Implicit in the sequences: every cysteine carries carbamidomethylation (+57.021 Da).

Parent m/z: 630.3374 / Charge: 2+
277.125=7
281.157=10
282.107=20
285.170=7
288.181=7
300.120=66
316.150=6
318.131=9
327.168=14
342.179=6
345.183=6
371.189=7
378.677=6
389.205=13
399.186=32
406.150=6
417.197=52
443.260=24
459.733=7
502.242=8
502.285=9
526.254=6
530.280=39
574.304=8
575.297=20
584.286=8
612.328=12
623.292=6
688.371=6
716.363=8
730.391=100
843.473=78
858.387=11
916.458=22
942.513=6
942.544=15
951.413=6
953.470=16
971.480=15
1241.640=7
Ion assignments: 730.391 -> y6+, 843.473 -> y7+, 417.197 -> b4+, 530.280 -> b5+, 399.186 -> b4-H2O+, 389.205 -> a4+, 502.285 -> a5+, 316.150 -> internal-DSI
Sequences that fit:
- TDSIIDRNGLR (confidence 60%)
Measured neutral mass: 1258.660 Da

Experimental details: The sample originates from Saccharomyces cerevisiae. Sample details: strain: BY4741; material: isolated vacuoles; genotype: vps35 deletion; time: stationary phase. Digested with trypsin.